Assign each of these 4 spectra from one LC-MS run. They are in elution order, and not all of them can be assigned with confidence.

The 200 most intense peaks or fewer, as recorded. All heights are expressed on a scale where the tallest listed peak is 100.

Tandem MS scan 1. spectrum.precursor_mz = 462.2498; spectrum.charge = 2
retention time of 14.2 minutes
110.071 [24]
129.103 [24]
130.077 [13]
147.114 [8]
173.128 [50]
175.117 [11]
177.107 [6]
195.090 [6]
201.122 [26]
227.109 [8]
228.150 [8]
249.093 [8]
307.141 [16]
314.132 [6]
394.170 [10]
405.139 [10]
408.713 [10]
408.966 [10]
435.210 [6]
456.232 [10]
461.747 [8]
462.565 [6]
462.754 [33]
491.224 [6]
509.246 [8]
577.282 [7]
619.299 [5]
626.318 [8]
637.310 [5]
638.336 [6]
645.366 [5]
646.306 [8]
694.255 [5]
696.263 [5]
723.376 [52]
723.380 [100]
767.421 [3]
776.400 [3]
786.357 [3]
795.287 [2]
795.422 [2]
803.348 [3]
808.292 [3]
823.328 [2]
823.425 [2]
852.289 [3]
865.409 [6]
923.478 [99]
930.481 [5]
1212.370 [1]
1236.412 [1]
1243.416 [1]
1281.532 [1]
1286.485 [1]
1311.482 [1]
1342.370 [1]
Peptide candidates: no reliable match

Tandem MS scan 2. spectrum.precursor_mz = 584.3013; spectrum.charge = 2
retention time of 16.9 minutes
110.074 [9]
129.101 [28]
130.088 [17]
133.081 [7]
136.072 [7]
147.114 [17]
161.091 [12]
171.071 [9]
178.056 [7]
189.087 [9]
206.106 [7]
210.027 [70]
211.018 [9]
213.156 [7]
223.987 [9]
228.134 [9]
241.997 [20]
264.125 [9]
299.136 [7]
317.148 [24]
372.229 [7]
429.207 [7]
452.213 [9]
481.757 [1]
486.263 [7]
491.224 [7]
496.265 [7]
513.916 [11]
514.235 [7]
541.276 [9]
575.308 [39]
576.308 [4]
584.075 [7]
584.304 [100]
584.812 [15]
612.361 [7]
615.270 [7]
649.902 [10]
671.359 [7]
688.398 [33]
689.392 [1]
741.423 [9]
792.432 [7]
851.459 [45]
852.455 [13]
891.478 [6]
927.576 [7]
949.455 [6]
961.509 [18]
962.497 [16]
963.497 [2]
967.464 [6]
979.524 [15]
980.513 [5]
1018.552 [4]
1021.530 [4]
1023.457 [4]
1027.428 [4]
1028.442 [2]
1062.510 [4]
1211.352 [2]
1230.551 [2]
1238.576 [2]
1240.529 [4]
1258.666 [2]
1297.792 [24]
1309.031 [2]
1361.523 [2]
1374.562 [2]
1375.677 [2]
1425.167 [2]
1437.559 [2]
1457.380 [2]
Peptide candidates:
1) STQYLNSNLK (confidence 0.90)
Mods: none | Taxon: Bacillus thuringiensis
Peak identities: 147.114 (y1) | 575.308 (y5) | 688.398 (y6) | 851.459 (y7) | 979.524 (y8) | 189.087 (b2) | 317.148 (b3) | 129.101 (y1-H2O) | 130.088 (y1-NH3) | 671.359 (y6-NH3) | 961.509 (y8-H2O) | 962.497 (y8-NH3) | 481.757 (y8-NH3^2) | 299.136 (b3-H2O) | 161.091 (a2) | 584.304 (precursor^2) | 429.207 (LNSN internal) | 576.308 (y5 M+1) | 852.455 (y7 M+1) | 963.497 (y8-NH3 M+1)

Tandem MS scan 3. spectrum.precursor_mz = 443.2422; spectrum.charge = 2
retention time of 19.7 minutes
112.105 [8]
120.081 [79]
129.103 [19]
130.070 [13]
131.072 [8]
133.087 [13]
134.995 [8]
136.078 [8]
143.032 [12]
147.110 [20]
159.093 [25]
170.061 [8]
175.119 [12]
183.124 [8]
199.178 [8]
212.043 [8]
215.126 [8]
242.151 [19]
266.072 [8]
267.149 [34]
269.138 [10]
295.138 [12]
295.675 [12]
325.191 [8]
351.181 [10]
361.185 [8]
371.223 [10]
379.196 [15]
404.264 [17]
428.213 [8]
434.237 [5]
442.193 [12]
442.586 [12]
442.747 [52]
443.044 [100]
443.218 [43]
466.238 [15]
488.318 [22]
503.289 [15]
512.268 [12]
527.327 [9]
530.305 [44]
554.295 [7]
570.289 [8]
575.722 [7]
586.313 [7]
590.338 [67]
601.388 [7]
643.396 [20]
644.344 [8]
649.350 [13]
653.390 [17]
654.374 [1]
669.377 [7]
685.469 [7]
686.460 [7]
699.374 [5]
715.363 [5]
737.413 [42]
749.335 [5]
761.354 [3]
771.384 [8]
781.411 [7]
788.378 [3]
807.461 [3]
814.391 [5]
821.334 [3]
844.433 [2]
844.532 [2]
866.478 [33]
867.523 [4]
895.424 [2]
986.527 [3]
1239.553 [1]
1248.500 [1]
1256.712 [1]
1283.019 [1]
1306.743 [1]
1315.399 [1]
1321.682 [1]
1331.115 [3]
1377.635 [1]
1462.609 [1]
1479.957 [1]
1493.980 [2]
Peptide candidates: no confident match

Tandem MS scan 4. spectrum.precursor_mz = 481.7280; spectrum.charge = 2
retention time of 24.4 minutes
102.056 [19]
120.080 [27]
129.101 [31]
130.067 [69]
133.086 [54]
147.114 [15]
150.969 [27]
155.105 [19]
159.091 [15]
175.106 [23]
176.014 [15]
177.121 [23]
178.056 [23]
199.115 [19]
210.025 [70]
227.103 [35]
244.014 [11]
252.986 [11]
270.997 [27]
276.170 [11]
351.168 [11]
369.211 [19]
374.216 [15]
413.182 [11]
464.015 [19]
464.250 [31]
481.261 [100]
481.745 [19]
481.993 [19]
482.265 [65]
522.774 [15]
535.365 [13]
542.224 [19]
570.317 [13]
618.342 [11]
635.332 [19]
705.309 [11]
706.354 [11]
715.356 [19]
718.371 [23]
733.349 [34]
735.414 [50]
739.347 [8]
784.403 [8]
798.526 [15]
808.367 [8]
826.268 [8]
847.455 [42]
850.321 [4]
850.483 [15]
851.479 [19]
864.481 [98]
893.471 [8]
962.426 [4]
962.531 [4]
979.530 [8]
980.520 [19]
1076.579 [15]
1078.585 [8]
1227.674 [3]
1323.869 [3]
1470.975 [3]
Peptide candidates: not identified

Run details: Organism of origin: Bacillus thuringiensis. The study tested the toxicity of Bacillus thuringiensis crystal proteins (Cry5, Cry21, App6, Xpp55) against the root-knot nematodes Meloidogyne javanica and M. incognita, in vitro and in planta with wild Bt strains. A single proteomic run was acquired, probably to identify the crystal proteins of a Bt strain. Protease: trypsin. The instrument was TripleTOF 6600.